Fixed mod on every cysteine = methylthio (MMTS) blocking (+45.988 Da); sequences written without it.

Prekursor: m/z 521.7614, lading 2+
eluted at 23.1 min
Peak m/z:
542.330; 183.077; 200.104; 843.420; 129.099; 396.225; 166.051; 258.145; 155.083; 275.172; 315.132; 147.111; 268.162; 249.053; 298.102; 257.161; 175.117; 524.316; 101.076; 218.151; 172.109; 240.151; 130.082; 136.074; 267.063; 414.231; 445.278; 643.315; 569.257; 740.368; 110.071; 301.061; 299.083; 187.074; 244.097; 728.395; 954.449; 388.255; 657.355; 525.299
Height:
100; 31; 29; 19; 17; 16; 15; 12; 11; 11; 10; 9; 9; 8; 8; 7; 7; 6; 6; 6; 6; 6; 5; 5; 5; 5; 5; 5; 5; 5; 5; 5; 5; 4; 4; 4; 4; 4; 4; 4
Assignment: AQDADPGLQK
Match probability: 0.99
Formula: C43H71N13O17
Precursor error: -0.8 ppm
Bonds covered: 8 of 9
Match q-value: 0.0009
Protein match: 26S proteasome non-ATPase regulatory subunit 2 homolog (LOC102586490, M1AJV5)
Protein's organism: Solanum tuberosum
Precursor neutral mass: 1041.508 Da
Peak labels:
  542.330 y5
  183.077 b2-NH3
  200.104 b2
  843.420 y8
  396.225 int PGLQ
  258.145 y2-NH3
  155.083 int PG
  275.172 y2
  315.132 b3
  147.111 y1
  298.102 b3-NH3
  257.161 y2-H2O
  172.109 a2
  445.278 y4
  728.395 y7
  954.449 y9-NH3
  388.255 y3
  657.355 y6
  525.299 y5-NH3

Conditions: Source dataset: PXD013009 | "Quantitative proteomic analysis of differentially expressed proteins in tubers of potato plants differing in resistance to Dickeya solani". Species sampled: Solanum tuberosum. Sample conditions: material: tuber tissue. Cleaved with trypsin. The spectra were recorded on Q Exactive.